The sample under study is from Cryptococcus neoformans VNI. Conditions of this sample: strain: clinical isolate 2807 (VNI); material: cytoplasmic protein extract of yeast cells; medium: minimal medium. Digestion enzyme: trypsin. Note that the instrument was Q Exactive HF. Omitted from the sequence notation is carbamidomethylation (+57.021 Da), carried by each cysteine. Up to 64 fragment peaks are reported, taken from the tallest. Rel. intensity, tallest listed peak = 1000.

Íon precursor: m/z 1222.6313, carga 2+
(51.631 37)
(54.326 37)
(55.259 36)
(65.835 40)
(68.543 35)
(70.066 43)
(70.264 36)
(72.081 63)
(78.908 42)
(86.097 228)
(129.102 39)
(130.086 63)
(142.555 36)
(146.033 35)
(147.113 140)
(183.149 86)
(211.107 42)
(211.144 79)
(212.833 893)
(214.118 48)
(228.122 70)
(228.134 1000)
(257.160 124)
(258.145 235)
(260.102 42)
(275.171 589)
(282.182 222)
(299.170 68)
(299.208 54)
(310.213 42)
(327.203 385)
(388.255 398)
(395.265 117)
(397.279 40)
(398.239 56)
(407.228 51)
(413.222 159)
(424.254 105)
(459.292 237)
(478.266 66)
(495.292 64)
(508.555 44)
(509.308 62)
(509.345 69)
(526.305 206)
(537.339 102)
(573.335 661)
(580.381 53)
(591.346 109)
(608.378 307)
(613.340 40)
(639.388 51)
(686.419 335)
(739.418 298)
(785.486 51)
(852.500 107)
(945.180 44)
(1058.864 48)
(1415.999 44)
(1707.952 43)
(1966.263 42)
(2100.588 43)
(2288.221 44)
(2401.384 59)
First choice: INVPLAMLSSSGEDMNVINAIQK
Confidence in the match: confident
Modified residues: none; Theoretical neutral mass: 2443.2451 Da; Intensity explained: 76%; Cleavages seen: 14 of 22; From protein: Dienelactone hydrolase domain-containing protein (CNAG_05638, J9W219); Position in protein: 164-186; Observed mass: 2443.248 Da; Order not fixed by the main ion series: I1-N2, S9-N16
Fragment annotation:
70.066 → imm(P)
72.081 → imm(V)
86.097 → imm(L/I)
129.102 → y1-H2O
130.086 → y1-NH3
147.113 → y1
183.149 → internal PL-CO
211.107 → b2-NH3
211.144 → internal PL
214.118 → internal NV
228.134 → b2
257.160 → y2-H2O
258.145 → y2-NH3
275.171 → y2
282.182 → internal PLA
299.170 → internal INA
299.208 → a3
310.213 → internal VPL
327.203 → b3
388.255 → y3
398.239 → internal VINA
407.228 → b4-NH3
413.222 → internal PLAM
424.254 → b4
459.292 → y4
509.345 → a5
526.305 → internal PLAML
537.339 → b5
573.335 → y5
580.381 → a6
591.346 → b6-NH3
608.378 → b6
613.340 → internal PLAMLS
686.419 → y6
739.418 → b7
785.486 → y7
852.500 → b8